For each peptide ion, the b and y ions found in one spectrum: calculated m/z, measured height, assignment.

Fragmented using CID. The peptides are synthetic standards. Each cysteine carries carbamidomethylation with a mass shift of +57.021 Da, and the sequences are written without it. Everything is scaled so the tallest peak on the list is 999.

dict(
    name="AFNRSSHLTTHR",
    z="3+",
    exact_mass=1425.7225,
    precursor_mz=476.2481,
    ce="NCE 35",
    Mz=np.array([175.119, 207.116, 219.113, 245.132, 257.640, 288.648, 312.178, 314.182, 332.164, 333.156, 382.712, 400.694, 413.226, 426.228, 457.236, 469.744, 489.257, 507.759, 514.273, 547.794, 558.283, 576.289, 604.816, 626.813, 627.357, 663.321, 678.350, 764.416, 800.380, 913.464, 1014.512, 1115.559]),
    ab=np.array([53, 15, 26, 13, 9, 6, 16, 21, 15, 15, 35, 278, 89, 23, 999, 34, 6, 40, 299, 14, 16, 26, 159, 33, 194, 37, 17, 2, 86, 6, 2, 5]),
    ion=["y1", "y3^2+", "b2", "b4^2+", "y4^2+", "b5^2+", "y2", "y5^2+", "b6^2+", "b3", "y6^2+", "b7^2+", "y3", "y7^2+", "b8^2+", "y8^2+", "b4", "b9^2+", "y4", "y9^2+", "b10^2+", "b5", "y10^2+", "b11^2+", "y5", "b6", "y11^2+", "y6", "b7", "b8", "b9", "b10"]
)

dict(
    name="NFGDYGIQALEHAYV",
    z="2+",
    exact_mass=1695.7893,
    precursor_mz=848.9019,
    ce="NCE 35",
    Mz=np.array([262.119, 281.150, 319.140, 352.187, 434.167, 489.246, 522.280, 597.230, 618.288, 632.322, 654.252, 673.312, 708.831, 731.372, 767.336, 790.362, 791.880, 802.409, 895.394, 930.468, 966.432, 1043.552, 1079.516, 1100.573, 1208.558, 1263.637, 1345.617, 1378.664, 1416.654, 1435.685, 1579.718, 1582.754]),
    ab=np.array([22, 23, 8, 12, 48, 42, 14, 54, 68, 13, 22, 120, 303, 127, 186, 999, 100, 143, 50, 162, 64, 50, 49, 212, 36, 102, 22, 33, 114, 150, 2, 1]),
    ion=["b2", "y2", "b3", "y3", "b4", "y4", "y9^2+", "b5", "y5", "y11^2+", "b6", "b12^2+", "b13^2+", "y6", "b7", "b14^2+", "y14^2+", "y7", "b8", "y8", "b9", "y9", "b10", "y10", "b11", "y11", "b12", "y12", "b13", "y13", "b14", "y14"]
)

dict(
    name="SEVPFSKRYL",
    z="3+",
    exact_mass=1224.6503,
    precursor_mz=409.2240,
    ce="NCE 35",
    Mz=np.array([132.102, 217.082, 290.184, 295.165, 316.150, 333.700, 413.203, 451.266, 455.761, 466.253, 505.295, 547.785, 560.271, 569.816, 579.361, 647.304, 666.393, 813.462, 910.515]),
    ab=np.array([2, 147, 1, 1, 22, 2, 1, 2, 272, 1, 999, 2, 1, 37, 2, 1, 3, 2, 1]),
    ion=["y1", "b2", "y4^2+", "y2", "b3", "y5^2+", "b4", "y3", "y7^2+", "b8^2+", "y8^2+", "b9^2+", "b5", "y9^2+", "y4", "b6", "y5", "y6", "y7"]
)

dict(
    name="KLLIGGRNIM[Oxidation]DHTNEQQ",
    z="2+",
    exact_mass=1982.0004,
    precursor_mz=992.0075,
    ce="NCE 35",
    Mz=np.array([355.270, 404.178, 468.354, 483.316, 509.698, 518.221, 525.376, 566.240, 582.397, 614.348, 619.268, 623.262, 701.312, 733.401, 738.498, 756.327, 758.334, 790.422, 814.876, 852.541, 854.944, 871.354, 871.418, 918.973, 927.960, 965.625, 1018.389, 1112.661, 1131.474, 1227.688, 1245.516, 1364.747, 1401.618, 1458.639, 1465.794, 1515.661, 1579.837, 1628.745, 1708.880, 1741.829, 1836.938, 1854.913]),
    ab=np.array([16, 2, 43, 5, 2, 7, 2, 3, 9, 7, 8, 26, 33, 17, 3, 18, 8, 13, 34, 13, 46, 14, 14, 999, 86, 27, 8, 6, 9, 7, 2, 5, 1, 2, 17, 2, 7, 2, 32, 3, 11, 1]),
    ion=["b3", "y3", "b4", "b9^2+", "y8^2+", "y4", "b5", "y9^2+", "b6", "b11^2+", "y5", "y10^2+", "y11^2+", "b13^2+", "b7", "y6", "y13^2+", "b14^2+", "y14^2+", "b8", "b15^2+", "y7", "y15^2+", "b16^2+", "y16^2+", "b9", "y8", "b10", "y9", "b11", "y10", "b12", "y11", "y12", "b13", "y13", "b14", "y14", "b15", "y15", "b16", "y16"]
)